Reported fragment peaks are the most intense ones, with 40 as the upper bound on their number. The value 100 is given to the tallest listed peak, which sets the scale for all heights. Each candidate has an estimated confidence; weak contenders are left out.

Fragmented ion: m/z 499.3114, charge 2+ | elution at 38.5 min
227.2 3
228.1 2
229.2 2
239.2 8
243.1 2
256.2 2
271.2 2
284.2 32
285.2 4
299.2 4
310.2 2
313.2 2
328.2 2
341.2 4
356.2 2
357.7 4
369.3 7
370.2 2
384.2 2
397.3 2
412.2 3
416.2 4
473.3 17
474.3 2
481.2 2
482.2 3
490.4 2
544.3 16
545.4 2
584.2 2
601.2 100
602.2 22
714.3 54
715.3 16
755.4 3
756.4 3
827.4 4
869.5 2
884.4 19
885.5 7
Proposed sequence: IGIIGAGGIAR, probability 99%
Mods: none; Mass error: +0.2 ppm; Cleavages seen: 7 of 10; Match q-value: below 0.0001; Source protein: Glucose-6-phosphate 3-dehydrogenase (ntdC, O07564); Protein's organism: Bacillus subtilis; Neutral mass: 996.608 Da; Order taken from the database: G8-R11
Fragment assignments: 284.2: b(3), 341.2: y(3)-H2O, 357.7: y(8)++, 369.3: a(4), 397.3: b(4), 416.2: y(4), 473.3: y(5), 474.3: y(5) 13C, 490.4: precursor-H2O++, 544.3: y(6), 545.4: y(6) 13C, 601.2: y(7), 602.2: y(7) 13C, 714.3: y(8), 715.3: y(8) 13C, 827.4: y(9), 884.4: y(10), 885.5: y(10) 13C

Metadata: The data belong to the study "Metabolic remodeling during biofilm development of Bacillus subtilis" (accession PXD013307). The origin of the sample is Bacillus subtilis subsp. subtilis NCIB 3610 = ATCC 6051 = DSM 10. Sample details: strain: NCIB 3610; material: pellicle biofilm cells; time: 32 h. Cleavage enzyme: trypsin. Ions fragmented via HCD. Fragment m/z values are accurate only to about 0.5.